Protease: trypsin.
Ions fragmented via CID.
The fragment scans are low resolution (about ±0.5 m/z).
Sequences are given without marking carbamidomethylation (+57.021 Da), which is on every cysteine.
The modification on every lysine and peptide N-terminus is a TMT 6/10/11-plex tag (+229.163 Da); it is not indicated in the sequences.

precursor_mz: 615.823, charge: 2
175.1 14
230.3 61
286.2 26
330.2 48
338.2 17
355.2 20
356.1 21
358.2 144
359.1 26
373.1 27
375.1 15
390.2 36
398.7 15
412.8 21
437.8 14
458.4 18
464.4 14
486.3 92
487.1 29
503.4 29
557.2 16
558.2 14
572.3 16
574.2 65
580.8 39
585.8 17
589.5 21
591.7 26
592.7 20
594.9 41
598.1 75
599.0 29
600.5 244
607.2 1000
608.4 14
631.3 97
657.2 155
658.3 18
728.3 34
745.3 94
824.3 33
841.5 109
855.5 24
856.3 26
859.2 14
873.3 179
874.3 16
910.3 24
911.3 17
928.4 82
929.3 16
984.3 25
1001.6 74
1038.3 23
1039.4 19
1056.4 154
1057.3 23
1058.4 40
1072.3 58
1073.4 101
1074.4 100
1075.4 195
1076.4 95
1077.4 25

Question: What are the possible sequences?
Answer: QQNGPSSQR, 99%

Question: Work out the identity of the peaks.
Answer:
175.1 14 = y(1)
230.3 61 = unassigned
286.2 26 = y(2)-NH3
330.2 48 = a(1)
338.2 17 = unassigned
355.2 20 = unassigned
356.1 21 = unassigned
358.2 144 = b(1)
359.1 26 = b(1) 13C
373.1 27 = unassigned
375.1 15 = unassigned
390.2 36 = y(3)
398.7 15 = unassigned
412.8 21 = unassigned
437.8 14 = unassigned
458.4 18 = unassigned
464.4 14 = unassigned
486.3 92 = b(2)
487.1 29 = b(2) 13C
503.4 29 = unassigned
557.2 16 = unassigned
558.2 14 = unassigned
572.3 16 = unassigned
574.2 65 = y(5)
580.8 39 = unassigned
585.8 17 = unassigned
589.5 21 = unassigned
591.7 26 = unassigned
592.7 20 = unassigned
594.9 41 = unassigned
598.1 75 = unassigned
599.0 29 = unassigned
600.5 244 = unassigned
607.2 1000 = parent-H2O++
608.4 14 = unassigned
631.3 97 = y(6)
657.2 155 = b(4)
658.3 18 = b(4) 13C
728.3 34 = y(7)-NH3
745.3 94 = y(7)
824.3 33 = b(6)-NH3
841.5 109 = b(6)
855.5 24 = y(8)-H2O
856.3 26 = y(8)-NH3
859.2 14 = unassigned
873.3 179 = y(8)
874.3 16 = y(8) 13C
910.3 24 = unassigned
911.3 17 = unassigned
928.4 82 = b(7)
929.3 16 = b(7) 13C
984.3 25 = unassigned
1001.6 74 = unassigned
1038.3 23 = unassigned
1039.4 19 = unassigned
1056.4 154 = b(8)
1057.3 23 = b(8) 13C
1058.4 40 = unassigned
1072.3 58 = unassigned
1073.4 101 = unassigned
1074.4 100 = unassigned
1075.4 195 = unassigned
1076.4 95 = unassigned
1077.4 25 = unassigned

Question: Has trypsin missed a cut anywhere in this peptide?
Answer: None present.

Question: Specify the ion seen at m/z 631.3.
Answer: Peak at m/z 631.3, assigned y(6): the last 6 residues (GPSSQR), charge 1+.

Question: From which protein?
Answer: SPATS2-like protein (Spats2l, Q91WJ7), residues 427 to 435.